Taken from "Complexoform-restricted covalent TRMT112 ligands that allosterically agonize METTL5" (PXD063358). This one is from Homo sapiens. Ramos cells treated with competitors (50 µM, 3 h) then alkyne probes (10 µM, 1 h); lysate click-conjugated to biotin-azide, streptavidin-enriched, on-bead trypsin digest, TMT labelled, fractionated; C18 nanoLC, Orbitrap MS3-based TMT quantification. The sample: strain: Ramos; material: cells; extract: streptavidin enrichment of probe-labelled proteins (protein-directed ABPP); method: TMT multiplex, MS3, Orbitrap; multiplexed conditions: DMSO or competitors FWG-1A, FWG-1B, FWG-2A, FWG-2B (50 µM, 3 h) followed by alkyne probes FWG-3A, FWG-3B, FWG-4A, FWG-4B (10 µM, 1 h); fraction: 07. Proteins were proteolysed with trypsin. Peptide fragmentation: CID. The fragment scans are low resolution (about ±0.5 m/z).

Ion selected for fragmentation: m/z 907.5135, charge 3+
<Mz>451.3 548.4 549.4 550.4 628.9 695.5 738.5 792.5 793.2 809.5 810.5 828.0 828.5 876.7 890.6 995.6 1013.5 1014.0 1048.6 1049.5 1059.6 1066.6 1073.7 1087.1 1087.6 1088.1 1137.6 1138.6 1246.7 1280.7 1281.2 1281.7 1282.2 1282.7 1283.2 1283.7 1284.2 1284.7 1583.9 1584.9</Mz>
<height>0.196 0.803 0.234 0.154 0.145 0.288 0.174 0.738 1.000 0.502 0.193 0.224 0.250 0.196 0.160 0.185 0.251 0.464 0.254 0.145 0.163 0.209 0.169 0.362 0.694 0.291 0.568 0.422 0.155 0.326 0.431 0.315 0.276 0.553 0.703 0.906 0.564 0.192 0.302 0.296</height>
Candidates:
* [TMTpro]-SSASTAVSAAPTEK[TMTpro]EFPK[TMTpro] - 0.99
Modifications: a TMTpro tag on the N-terminus, a TMTpro tag on K14 and a TMTpro tag on K18
Theoretical neutral mass: 2719.5214 Da
Mass error: -1.0 ppm
Matched intensity: 50%
Cleavages seen: 9 of 17
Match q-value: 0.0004
Protein's organism: Homo sapiens
Observed mass: 2719.519 Da
Stretches of unproven order: S1-T5, V7-S8, P11-E13, K14-E15
Fragment annotation: {"451.3": "y1", "548.4": "y2", "549.4": "y2 M+1", "628.9": "y5^2+", "695.5": "y3", "738.5": "b5", "792.5": "y8^2+", "809.5": "b6", "810.5": "b6 M+1", "828.0": "y9^2+", "890.6": "b7-H2O", "995.6": "b8", "1014.0": "b15^2+", "1048.6": "b9-H2O", "1049.5": "b9-H2O M+1", "1066.6": "b9", "1087.6": "b16^2+", "1137.6": "b10", "1138.6": "b10 M+1", "1583.9": "y8", "1584.9": "y8 M+1"}